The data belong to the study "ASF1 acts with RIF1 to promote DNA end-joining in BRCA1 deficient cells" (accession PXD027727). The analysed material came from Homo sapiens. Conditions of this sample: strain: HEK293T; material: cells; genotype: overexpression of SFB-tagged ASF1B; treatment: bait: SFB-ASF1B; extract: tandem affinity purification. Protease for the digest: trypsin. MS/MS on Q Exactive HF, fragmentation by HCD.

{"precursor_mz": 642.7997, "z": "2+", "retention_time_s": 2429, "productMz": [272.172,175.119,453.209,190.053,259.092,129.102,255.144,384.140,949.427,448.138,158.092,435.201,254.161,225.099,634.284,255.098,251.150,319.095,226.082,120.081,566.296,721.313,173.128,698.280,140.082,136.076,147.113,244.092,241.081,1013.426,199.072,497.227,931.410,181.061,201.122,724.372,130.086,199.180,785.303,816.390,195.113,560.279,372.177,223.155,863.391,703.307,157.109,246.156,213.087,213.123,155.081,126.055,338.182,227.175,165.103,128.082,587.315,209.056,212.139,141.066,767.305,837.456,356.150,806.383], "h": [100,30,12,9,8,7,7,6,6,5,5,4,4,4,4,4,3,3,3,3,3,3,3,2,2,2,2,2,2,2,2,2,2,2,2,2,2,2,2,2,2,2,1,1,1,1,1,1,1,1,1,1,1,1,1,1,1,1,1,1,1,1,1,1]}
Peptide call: [+42.0106]-M[+15.9949]EELHSLDPR
ID confidence: near certain
Calculated monoisotopic mass: 1283.5816 Da; Explained intensity: 79%; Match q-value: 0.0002; Protein: Serine/threonine-protein kinase tousled-like 2 (TLK2, Q86UE8); Organism: Homo sapiens; Neutral mass: 1283.585 Da
Peak annotations:
* 157.109 = y(1)-H2O
* 158.092 = y(1)-NH3
* 173.128 = int. SL-CO
* 175.119 = y(1)
* 190.053 = b(1)
* 201.122 = int. SL
* 213.087 = int. DP
* 223.155 = int. LH-CO
* 225.099 = int. HS
* 241.081 = int. EE-H2O
* 251.150 = int. LH
* 254.161 = y(2)-H2O
* 255.098 = b(2)-CH4SO
* 255.144 = y(2)-NH3
* 259.092 = int. EE
* 272.172 = y(2)
* 319.095 = b(2)
* 338.182 = int. LHS
* 372.177 = int. EEL
* 384.140 = b(3)-CH4SO
* 448.138 = b(3)
* 453.209 = int. HSLD
* 497.227 = b(4)-CH4SO
* 587.315 = y(5)
* 634.284 = p-NH3^2
* 698.280 = b(5)
* 721.313 = b(6)-CH4SO
* 724.372 = y(6)
* 767.305 = b(6)-H2O
* 837.456 = y(7)
* 949.427 = b(8)-CH4SO
* 1013.426 = b(8)